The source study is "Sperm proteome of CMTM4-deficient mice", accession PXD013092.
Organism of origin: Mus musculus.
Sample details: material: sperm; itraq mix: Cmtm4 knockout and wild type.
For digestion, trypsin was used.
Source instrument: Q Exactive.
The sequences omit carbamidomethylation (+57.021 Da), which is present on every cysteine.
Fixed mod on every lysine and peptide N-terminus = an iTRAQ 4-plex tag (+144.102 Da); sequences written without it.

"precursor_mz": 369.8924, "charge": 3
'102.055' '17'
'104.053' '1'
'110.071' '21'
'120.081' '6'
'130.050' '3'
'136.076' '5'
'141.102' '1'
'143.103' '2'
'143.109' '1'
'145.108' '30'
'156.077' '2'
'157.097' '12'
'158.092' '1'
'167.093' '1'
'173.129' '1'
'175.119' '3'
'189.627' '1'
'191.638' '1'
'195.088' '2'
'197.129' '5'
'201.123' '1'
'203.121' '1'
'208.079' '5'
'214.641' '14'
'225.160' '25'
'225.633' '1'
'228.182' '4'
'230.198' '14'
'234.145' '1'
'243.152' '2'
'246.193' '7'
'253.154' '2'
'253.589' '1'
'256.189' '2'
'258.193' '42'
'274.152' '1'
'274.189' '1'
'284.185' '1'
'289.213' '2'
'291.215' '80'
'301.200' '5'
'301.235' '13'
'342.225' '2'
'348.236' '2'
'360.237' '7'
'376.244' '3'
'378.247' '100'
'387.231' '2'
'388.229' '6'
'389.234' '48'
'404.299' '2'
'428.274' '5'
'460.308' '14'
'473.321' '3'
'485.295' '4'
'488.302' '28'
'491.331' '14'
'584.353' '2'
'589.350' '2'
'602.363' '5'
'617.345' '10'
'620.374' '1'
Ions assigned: 291.215 (y1+ +K); 378.247 (y2+ +S); 189.627 (y2++); 491.331 (y3+ +L); 620.374 (y4+ +E); 258.193 (b1+ +L); 389.234 (b2+ +M); 488.302 (b3+ +V); 617.345 (b4+ +E); 274.189 (y1-NH3+); 360.237 (y2-H2O+); 473.321 (y3-H2O+); 602.363 (y4-H2O+); 230.198 (a1+); 460.308 (a3+); 589.350 (a4+); 173.129 (int. LS-CO); 201.123 (int. LS); 102.055 (immonium E); 104.053 (immonium M); 145.108 (tag ion)
Suggested sequence: LMVELSK
Confidence in the match: 0.98
Also possible: none
PTMs: only the fixed ones
Calculated mass: 1106.6613 Da
Mass error: -5.3 ppm
Explained intensity: 70%
Cleavages seen: 6 of 6
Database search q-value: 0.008
Stretches of unproven order: none